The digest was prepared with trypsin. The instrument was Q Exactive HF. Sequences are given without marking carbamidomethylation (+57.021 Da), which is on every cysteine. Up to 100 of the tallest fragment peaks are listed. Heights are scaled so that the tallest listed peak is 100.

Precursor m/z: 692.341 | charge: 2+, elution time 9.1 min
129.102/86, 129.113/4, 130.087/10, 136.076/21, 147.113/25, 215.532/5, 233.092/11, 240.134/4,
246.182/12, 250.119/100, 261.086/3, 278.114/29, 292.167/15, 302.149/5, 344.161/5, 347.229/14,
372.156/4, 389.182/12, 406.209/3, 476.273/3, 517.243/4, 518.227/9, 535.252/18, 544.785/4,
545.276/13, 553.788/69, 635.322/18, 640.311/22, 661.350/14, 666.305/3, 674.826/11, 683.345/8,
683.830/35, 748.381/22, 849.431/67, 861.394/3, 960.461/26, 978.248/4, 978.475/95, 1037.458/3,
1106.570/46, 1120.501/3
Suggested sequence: NYKETSGQETVK
How sure: confident, 99%
Modifications: none | Molecular formula: C58H94N16O23 | Theoretical neutral mass: 1382.6678 Da | Matched intensity: 90% | Backbone bonds with an ion: 10 of 11 | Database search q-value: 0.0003 | Order not shown by the fragments: G7-Q8
Assigned peaks: 147.11 = y1, 246.18 = y2, 347.23 = y3, 476.27 = y4, 661.35 = y6, 748.38 = y7, 849.43 = y8, 978.48 = y9, 1106.57 = y10, 553.79 = y10^2, 635.32 = y11^2, 278.11 = b2, 406.21 = b3, 535.25 = b4, 1037.46 = b9, 129.10 = y1-H2O, 130.09 = y1-NH3, 960.46 = y9-H2O, 544.79 = y10-H2O^2, 545.28 = y10-NH3^2, 261.09 = b2-NH3, 389.18 = b3-NH3, 517.24 = b4-H2O, 518.23 = b4-NH3, 1120.50 = b10-H2O, 250.12 = a2, 683.83 = precursor-NH3^2, 292.17 = internal-YK, 136.08 = immonium Y